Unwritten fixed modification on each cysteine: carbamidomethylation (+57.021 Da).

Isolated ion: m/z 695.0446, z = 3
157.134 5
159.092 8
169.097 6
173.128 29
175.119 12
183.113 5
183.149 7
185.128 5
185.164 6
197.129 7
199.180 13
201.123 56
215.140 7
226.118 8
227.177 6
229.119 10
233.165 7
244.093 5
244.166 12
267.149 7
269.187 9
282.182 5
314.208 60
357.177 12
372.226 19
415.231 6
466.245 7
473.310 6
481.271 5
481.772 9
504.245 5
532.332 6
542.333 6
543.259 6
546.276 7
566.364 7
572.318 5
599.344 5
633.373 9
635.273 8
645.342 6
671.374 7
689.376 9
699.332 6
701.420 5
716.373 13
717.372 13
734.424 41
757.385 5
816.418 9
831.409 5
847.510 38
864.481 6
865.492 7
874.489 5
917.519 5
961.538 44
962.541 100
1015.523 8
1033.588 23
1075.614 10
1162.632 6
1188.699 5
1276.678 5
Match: LASDVLLENICALEGLPQK (90%)
Modifications: only the fixed ones
Precursor error: +4.3 ppm
Explained intensity: 10%
From protein: Afamin isoform X1 (AFM, A0A6J2DHZ3)
Residues: 89-107
Order taken from the database: L1-A2, S3-L6, L7-I10, C11-L13, G15-L16, P17-K19
Identified fragments:
372.23  y(3)
542.33  y(5)
671.37  y(6)
1015.52  y(9)
185.13  b(2)
599.34  b(6)
157.13  a(2)
244.17  a(3)
689.38  p-NH3^3+
Probably co-isolated: SLLIPYLDNLVK, 2+, precursor 694.42. Ions: b(2) 201.12, b(3) 314.21, y(4) 473.31, y(6) 701.42, y(7) 864.48, y(8) 961.54

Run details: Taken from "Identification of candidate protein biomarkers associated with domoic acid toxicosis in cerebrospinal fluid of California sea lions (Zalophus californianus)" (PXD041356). The sample is from Zalophus californianus. The sample: material: cerebrospinal fluid; setting: stranded animals in rehabilitation, collected post-mortem. The peptides result from digestion with trypsin. Tandem mass spectra were obtained on Orbitrap Fusion Lumos.